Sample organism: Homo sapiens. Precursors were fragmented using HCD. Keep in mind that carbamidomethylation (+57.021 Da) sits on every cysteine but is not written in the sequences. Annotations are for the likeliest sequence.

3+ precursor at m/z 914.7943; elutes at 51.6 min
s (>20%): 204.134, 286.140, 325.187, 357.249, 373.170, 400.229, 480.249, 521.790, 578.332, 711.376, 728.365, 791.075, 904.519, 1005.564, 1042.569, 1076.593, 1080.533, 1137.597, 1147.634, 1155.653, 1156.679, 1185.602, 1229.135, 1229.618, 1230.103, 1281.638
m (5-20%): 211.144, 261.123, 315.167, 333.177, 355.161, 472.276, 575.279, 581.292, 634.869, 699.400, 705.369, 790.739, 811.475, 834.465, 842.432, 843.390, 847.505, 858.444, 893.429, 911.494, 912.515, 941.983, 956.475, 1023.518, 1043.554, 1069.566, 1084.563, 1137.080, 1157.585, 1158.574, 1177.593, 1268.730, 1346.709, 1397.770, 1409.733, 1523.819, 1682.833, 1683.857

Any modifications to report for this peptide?
No, none to report.

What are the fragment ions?
204.134 y2 +GK, 333.177 y3 +E, 480.249 y4 +F, 581.292 y5 +T, 728.365 y6 +F, 843.390 y7 +D, 956.475 y8 +L, 1069.566 y9 +L, 1281.638 y11 +PD, 1409.733 y12 +K, 705.369 y12(2+), 1682.833 y14 +CL, 941.983 y16(2+) +SL, 1023.518 y17(2+) +Y, 1080.533 y18(2+) +N, 1137.080 y19(2+) +I, 1185.602 y20(2+) +P, 1229.135 y21(2+) +S, 286.140 b3 +ADV, 373.170 b4 +S, 315.167 y3-H2O, 355.161 b4-H2O, 211.144 PI internal, 325.187 PIN internal, 575.279 PINYS internal

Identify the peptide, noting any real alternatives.
ADVSPINYSLCLKPDLLDFTFEGK
Estimated probability: 0.99

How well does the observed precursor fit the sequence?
-0.4 ppm, based on a calculated m/z of 914.7947.

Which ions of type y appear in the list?
y2, y3, y4, y5, y6, y7, y8, y9, y11, y12, y14, y16, y17, y18, y19, y20 and y21.

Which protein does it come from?
Puromycin-sensitive aminopeptidase (NPEPPS, P55786), residues 56 to 79.